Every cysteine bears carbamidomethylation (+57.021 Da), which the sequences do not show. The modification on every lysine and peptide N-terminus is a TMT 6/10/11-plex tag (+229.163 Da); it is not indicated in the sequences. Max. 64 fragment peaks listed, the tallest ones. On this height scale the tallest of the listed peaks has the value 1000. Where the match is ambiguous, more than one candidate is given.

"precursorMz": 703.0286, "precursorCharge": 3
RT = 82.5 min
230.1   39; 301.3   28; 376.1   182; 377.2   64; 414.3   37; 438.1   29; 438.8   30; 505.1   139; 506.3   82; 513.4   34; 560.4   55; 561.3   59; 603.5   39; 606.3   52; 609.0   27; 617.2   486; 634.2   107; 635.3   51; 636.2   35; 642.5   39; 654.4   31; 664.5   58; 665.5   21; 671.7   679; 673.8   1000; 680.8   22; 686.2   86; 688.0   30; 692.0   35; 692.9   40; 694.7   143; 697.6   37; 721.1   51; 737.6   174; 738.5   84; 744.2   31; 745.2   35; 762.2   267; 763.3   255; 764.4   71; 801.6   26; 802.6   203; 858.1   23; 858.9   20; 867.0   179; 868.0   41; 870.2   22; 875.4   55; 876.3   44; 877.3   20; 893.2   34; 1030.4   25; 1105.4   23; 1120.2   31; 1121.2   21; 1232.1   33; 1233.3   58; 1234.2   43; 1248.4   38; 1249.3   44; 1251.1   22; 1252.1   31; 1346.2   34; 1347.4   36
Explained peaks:
| m/z | ion |
|---|---|
| 376.1 | y1 |
| 377.2 | y1 13C |
| 505.1 | y2 |
| 617.2 | b11^2+ or y3-NH3 |
| 634.2 | y3 |
| 635.3 | y3 13C |
| 673.8 | y11^2+ or b12^2+ |
| 737.6 | b14^2+ or y12^2+ |
| 762.2 | b6 or y5 |
| 875.4 | y6 |
Putative IDs:
- GSGMAEQDGGLIGAEEK [probable]
Modified residues: only the fixed ones | Formula: C82[13C]8H149N21[15N]2O32S | Backbone bonds with an ion: 4 of 16 | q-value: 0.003 | Order not shown by the fragments: G1-L11, I12-A14

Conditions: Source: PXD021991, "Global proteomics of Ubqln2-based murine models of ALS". Organisms in this study: Homo sapiens and Mus musculus. Proteins were proteolysed with trypsin. For these spectra the fragmentation method was CID. The fragment scans are low resolution (about ±0.5 m/z).